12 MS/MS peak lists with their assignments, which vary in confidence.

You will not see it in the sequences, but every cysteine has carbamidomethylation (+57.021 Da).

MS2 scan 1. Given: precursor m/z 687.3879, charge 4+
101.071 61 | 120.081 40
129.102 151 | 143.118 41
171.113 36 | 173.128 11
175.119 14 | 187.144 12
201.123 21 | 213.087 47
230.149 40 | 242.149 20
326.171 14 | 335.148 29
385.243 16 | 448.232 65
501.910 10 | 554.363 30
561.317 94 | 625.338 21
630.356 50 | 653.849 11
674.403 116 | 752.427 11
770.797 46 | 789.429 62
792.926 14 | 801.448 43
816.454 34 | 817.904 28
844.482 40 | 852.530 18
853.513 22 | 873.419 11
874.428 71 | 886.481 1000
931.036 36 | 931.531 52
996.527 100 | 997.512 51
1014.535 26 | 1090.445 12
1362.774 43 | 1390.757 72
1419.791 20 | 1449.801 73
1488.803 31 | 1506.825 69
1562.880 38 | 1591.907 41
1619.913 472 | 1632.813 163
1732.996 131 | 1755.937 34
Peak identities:
175.12,y1
335.15,y2
448.23,y3
561.32,y4
674.40,y5
789.43,y6
886.48,y7
1014.54,y8
230.15,b2
1362.77,b12
1449.80,b13
1562.88,b14
1619.91,b15
1733.00,b16
931.04,b17²⁺
996.53,y8-H2O
997.51,y8-NH3
801.45,b15-H2O²⁺
1591.91,a15
143.12,int IG-CO
171.11,int IG
173.13,int LS-CO
201.12,int LS
213.09,int PD
242.15,int IQ
326.17,int PDI
101.07,immonium Q
931.53,b17²⁺+i
Potential peptides:
* TKPTQHSVKELLSIGIQPDILICR: 98%

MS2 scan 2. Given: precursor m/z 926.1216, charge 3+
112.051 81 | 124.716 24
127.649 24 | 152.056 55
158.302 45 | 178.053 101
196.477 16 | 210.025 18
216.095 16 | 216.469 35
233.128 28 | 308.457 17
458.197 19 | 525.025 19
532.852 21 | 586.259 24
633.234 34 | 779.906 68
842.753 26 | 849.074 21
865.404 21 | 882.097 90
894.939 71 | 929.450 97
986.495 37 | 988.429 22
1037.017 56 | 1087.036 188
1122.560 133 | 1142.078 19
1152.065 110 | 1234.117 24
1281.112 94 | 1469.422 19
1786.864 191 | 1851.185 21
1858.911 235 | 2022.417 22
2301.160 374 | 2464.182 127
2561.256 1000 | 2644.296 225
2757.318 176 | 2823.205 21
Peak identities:
1786.86,y17
929.45,y18²⁺
1087.04,y21²⁺
1122.56,y22²⁺
2301.16,y23
2464.18,y24
2561.26,y25
1281.11,y25²⁺
216.10,b3
1142.08,y23-H2O²⁺
2644.30,y26-H2O
458.20,b5-H2O
586.26,b7-H2O
Potential peptides:
* GGTPYGATTIAGGDGSRQPSQEELSIAR: 90%

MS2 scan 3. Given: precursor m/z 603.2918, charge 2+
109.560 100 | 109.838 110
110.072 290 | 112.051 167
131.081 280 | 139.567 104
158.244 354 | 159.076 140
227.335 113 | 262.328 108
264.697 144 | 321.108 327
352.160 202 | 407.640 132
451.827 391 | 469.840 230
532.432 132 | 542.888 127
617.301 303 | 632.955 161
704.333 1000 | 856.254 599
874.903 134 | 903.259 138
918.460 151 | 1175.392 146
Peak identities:
617.30,y6
704.33,y7
918.46,y9
159.08,b2
131.08,a2
Potential peptides:
* SAETLSGGEAQR: 90%

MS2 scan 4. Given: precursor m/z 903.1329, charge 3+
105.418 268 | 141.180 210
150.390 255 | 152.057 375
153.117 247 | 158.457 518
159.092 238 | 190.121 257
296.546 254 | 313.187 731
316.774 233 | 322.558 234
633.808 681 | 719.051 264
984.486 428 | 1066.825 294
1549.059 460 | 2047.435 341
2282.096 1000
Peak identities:
984.49,y19²⁺
2282.10,y23
313.19,b4
Potential peptides:
* IGAAIGSGIGGLGLIEENHTSLM(ox)NGGPR: 60%

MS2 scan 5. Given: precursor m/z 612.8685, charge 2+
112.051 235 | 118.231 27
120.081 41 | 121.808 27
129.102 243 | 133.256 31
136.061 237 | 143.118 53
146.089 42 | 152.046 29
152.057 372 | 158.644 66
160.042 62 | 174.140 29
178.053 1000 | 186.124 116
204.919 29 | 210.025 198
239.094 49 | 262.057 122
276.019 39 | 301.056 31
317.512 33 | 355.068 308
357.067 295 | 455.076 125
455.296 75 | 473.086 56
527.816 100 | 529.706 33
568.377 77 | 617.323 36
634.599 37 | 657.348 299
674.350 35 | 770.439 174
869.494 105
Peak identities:
657.35,y6
770.44,y7
869.49,y8
527.82,y10²⁺
455.30,b5
568.38,b6
129.10,y1-H2O
186.12,y2-H2O
143.12,a2
Potential peptides:
* AVGKVLPELNGK: 90%

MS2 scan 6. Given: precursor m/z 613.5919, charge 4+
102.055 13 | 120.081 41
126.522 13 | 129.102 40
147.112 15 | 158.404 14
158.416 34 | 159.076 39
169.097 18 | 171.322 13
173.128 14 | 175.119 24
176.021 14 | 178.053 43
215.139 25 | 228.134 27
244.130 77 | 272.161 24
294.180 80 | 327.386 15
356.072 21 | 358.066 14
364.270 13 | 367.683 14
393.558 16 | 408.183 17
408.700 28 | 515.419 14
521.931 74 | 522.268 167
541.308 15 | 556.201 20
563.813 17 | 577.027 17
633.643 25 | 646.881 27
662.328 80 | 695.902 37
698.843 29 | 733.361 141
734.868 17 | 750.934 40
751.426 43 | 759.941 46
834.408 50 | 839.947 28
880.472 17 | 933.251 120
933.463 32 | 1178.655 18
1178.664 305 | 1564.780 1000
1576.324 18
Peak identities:
175.12,y1
541.31,y9²⁺
1178.66,y10
393.56,y10³⁺
695.90,y12²⁺
759.94,y13²⁺
662.33,b6
733.36,b7
834.41,b8
750.93,y13-H2O²⁺
751.43,y13-NH3²⁺
408.70,b8-H2O²⁺
522.27,b10-H2O²⁺
272.16,int ATV
102.06,immonium E
Potential peptides:
* RGDYLGATVQVIPHITNAIKER: 90%

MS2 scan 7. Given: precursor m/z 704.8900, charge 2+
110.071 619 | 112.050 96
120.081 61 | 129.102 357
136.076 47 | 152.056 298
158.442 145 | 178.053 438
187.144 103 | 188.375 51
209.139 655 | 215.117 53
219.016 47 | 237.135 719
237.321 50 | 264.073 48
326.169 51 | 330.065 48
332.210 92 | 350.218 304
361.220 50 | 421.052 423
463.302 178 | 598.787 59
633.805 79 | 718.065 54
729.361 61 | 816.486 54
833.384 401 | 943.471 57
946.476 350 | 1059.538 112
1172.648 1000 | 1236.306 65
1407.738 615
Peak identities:
833.38,y9
946.48,y10
1172.65,y12
237.14,b2
350.22,b3
463.30,b4
332.21,b3-H2O
209.14,a2
110.07,immonium H
Potential peptides:
* HVLIIGGGDGAMLR: 90%

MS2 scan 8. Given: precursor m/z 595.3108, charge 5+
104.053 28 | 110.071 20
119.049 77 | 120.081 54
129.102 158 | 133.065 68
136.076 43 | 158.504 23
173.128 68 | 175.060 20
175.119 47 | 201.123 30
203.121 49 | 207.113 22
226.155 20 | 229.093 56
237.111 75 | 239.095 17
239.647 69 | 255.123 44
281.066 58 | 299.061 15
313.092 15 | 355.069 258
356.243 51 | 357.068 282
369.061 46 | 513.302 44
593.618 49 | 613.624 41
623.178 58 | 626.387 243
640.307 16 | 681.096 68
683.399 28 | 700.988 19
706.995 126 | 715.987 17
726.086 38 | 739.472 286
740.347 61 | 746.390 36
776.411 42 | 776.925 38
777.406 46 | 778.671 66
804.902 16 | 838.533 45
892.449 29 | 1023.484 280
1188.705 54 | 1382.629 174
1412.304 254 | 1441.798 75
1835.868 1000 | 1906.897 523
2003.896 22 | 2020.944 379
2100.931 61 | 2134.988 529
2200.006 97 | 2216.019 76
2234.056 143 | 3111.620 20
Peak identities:
175.12,y1
239.65,y3²⁺
892.45,y7
1023.48,y8
1382.63,y11
593.62,y16³⁺
1835.87,y17
1906.90,y18
2020.94,y19
2134.99,y20
2234.06,y21
513.30,b5
626.39,b6
739.47,b7
838.53,b8
2003.90,y19-NH3
226.16,int PK
229.09,int NN
104.05,immonium M
120.08,immonium F
Potential peptides:
* LGKVDILVNNAGGGGPKPFDMPMADFRR: 90%

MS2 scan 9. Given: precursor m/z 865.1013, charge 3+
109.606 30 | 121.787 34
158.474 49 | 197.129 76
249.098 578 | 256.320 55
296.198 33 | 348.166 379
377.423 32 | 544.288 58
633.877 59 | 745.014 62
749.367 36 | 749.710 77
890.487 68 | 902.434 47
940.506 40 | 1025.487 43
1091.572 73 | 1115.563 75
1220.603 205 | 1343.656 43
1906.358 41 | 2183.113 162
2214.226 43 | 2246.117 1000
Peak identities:
902.43,y16²⁺
2246.12,y20
249.10,b2
348.17,b3
544.29,b5
197.13,int VP
296.20,int VPV
Potential peptides:
* (pyro)-QHVPVFVTDEM(ox)VGHKLGEFAPTR: 60%

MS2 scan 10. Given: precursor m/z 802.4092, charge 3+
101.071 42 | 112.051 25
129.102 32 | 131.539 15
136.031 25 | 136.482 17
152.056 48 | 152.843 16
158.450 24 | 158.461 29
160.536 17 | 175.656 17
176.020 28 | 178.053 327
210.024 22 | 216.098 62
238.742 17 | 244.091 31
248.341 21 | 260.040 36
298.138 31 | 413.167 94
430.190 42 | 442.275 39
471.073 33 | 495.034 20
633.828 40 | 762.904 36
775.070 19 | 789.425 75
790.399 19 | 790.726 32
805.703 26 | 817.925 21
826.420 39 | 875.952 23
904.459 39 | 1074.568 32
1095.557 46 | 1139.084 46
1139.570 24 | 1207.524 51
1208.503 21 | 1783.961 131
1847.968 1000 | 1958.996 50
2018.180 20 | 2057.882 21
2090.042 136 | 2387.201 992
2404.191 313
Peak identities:
442.28,y4
789.43,y7
904.46,y8
1074.57,y10
826.42,y15²⁺
875.95,y16²⁺
1847.97,y17
1095.56,y20²⁺
1139.08,y21²⁺
216.10,b2
430.19,b4
817.93,y15-NH3²⁺
1783.96,y17-CH4SO
1959.00,y18-NH3
298.14,b3-NH3
413.17,b4-NH3
101.07,a1
Potential peptides:
* QSVDQPVQTGYKAVDSM(ox)IPIGR: 90%

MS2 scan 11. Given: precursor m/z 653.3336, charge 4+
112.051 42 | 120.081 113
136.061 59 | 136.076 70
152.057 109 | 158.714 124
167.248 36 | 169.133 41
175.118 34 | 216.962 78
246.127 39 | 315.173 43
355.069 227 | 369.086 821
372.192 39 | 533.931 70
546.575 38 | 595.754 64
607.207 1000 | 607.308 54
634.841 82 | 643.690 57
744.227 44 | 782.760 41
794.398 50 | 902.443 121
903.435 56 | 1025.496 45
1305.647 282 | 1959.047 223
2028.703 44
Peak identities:
175.12,y1
794.40,y14²⁺
902.44,y16²⁺
1025.50,y18²⁺
120.08,immonium F
Potential peptides:
* QHVPVFVTDEM(ox)VGHKLGEFAPTR: 60%

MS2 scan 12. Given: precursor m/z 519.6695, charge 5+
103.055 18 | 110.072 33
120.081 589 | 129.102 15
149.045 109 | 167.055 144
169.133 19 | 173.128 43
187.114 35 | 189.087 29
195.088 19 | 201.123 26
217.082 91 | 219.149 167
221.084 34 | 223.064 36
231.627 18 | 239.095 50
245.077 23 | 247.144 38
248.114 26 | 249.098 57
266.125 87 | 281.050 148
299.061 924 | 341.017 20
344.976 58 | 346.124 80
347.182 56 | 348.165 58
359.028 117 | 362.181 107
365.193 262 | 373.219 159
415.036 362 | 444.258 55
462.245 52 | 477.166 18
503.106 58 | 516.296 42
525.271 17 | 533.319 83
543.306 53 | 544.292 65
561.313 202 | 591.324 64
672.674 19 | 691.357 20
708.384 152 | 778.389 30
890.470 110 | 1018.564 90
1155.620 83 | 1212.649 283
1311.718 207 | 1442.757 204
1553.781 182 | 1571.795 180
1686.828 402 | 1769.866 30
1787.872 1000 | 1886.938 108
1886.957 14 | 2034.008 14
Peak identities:
373.22,y3
187.11,y3²⁺
444.26,y4
591.32,y5
890.47,y8
1018.56,y9
1155.62,y10
1212.65,y11
1311.72,y12
1442.76,y13
1571.80,y14
1686.83,y15
1787.87,y16
1886.94,y17
2034.01,y18
266.13,b2
365.19,b3
462.25,b4
231.63,b4²⁺
561.31,b5
708.38,b6
1553.78,y14-H2O
1769.87,y16-H2O
248.11,b2-H2O
249.10,b2-NH3
347.18,b3-H2O
348.17,b3-NH3
543.31,b5-H2O
544.29,b5-NH3
691.36,b6-NH3
533.32,a5
173.13,int VT-CO
189.09,int TD-CO
195.09,int GH
201.12,int VT
217.08,int TD
219.15,int VF-CO
245.08,int DE
247.14,int VF
346.12,int TDE
477.17,int TDEM
110.07,immonium H
120.08,immonium F
Potential peptides:
* QHVPVFVTDEMVGHKLGEFAPTR: 99%

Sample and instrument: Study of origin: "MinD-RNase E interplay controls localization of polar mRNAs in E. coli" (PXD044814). The sample was sourced from Escherichia coli. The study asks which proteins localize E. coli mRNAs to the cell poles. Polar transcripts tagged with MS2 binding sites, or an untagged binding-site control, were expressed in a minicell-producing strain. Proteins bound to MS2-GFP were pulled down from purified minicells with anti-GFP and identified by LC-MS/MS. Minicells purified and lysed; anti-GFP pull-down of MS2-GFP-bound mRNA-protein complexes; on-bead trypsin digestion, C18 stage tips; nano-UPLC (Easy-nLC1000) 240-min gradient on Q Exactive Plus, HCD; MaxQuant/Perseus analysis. Digestion: trypsin. Data were collected on Q Exactive Plus. The peak lists were processed by MaxQuant, which moves fragments of known charge to their 1+ m/z.